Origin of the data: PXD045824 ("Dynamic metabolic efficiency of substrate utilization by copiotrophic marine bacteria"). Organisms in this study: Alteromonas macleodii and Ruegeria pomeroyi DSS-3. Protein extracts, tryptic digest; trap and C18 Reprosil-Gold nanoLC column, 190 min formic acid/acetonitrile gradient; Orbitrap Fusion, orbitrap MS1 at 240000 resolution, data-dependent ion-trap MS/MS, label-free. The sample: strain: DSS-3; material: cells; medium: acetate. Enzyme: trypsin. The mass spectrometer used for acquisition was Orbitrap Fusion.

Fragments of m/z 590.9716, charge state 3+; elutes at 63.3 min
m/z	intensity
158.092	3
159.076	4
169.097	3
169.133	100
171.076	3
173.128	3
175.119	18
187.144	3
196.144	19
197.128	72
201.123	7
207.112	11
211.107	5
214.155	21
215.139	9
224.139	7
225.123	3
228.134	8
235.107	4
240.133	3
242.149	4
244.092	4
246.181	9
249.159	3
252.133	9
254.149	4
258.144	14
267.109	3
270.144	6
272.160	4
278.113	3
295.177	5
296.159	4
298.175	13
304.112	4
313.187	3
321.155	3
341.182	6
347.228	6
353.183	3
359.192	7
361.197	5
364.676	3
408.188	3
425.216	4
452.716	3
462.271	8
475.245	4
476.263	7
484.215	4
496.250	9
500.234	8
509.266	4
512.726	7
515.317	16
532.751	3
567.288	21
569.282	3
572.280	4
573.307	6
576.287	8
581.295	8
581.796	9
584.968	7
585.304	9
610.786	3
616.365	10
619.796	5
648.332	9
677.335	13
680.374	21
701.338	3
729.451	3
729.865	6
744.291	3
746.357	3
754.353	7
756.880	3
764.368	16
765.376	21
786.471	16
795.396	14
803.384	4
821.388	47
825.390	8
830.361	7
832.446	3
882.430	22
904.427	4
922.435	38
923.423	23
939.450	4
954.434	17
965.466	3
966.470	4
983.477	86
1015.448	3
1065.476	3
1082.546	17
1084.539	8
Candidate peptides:
#1 QIAYNEEHGITPATVK, very high
Theoretical neutral mass: 1769.8948 Da
Intensity explained: 22%
Bonds covered: 10 of 15
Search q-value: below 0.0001
Observed mass: 1769.893 Da
Peaks accounted for: 201.123: y4-NH3++, 214.155: a2, 224.139: b2-H2O, 225.123: b2-NH3, 242.149: b2, 246.181: y2, 249.159: y5-H2O++, 252.133: internal-TPA-H2O, 254.149: internal-GIT-H2O, 270.144: internal-TPA, 272.160: internal-GIT, 295.177: b3-H2O, 296.159: b3-NH3, 313.187: b3, 347.228: y3, 462.271: y9++, 484.215: b8-H2O++, 512.726: b9-H2O++, 515.317: y5, 572.280: b5-H2O, 584.968: p-H2O+++, 585.304: p-H2O+++ isotope, 616.365: y6, 619.796: b11-H2O++, 648.332: y12++, 729.451: y7, 729.865: y13++, 754.353: b14-H2O++, 765.376: y14++, 786.471: y8, 830.361: b7-H2O
Probable second peptide in the scan: SGLTGSTTNWR, 2+, precursor 590.29. Ions: 175.119: y1, 258.144: b3, 359.192: b4, 361.197: y2, 576.287: y4, 677.335: y5, 764.368: y6, 821.388: y7, 922.435: y8